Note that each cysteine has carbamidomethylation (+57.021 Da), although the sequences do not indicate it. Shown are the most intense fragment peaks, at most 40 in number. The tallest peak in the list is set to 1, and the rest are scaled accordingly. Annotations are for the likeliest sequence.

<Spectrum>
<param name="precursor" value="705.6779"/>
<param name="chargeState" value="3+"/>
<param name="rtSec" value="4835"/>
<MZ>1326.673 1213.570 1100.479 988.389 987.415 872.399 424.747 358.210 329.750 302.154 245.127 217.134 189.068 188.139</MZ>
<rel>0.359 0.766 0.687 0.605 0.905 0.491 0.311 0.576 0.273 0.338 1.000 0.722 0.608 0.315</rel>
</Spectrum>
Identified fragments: y8 (872.399) | y9 +D (987.415) | y10 +I (1100.479) | y11 +I (1213.570) | y12 +I (1326.673) | b2 +MG (189.068) | b3 +L (302.154) | PF-CO internal (217.134) | PF internal (245.127) | PFI internal (358.210)
Assignment: MGLENPFIIIDTNHDNSGK
Probability correct: 45%
Close rivals: MGLENPFILIDTNHDNSGK [45%]
Leucine and isoleucine cannot be told apart here.
Observed mass: 2114.012 Da

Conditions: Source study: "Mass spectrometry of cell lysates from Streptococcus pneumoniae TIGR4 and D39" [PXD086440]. Species in the dataset: Streptococcus pneumoniae TIGR4 and Streptococcus pneumoniae D39. Conditions of this sample: strain: D39; genotype: wild type; material: cell lysate; extract: size-exclusion fractions 4-5, >10 kDa, SDS-PAGE band. Proteins were digested with trypsin. Mass spectrometer used: Q Exactive HF.